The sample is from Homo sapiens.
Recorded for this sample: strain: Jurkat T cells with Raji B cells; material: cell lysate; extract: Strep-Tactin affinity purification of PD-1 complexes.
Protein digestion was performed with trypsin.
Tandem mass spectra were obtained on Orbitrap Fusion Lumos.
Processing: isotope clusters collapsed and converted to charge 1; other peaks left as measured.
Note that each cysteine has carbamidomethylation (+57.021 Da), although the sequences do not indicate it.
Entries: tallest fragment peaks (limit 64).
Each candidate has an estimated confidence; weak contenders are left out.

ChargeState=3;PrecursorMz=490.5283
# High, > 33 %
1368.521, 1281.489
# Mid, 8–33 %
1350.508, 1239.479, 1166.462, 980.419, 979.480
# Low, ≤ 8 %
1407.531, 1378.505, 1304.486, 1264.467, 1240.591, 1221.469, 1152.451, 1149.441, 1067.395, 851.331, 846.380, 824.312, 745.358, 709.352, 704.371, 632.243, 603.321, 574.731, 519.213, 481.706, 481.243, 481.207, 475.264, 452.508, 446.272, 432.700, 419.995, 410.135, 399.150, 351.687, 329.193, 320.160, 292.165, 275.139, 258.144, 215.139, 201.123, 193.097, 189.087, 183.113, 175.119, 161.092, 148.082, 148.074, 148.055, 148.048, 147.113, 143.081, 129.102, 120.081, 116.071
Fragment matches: no assignments
Interpretation: unknown
Observed mass: 1468.563 Da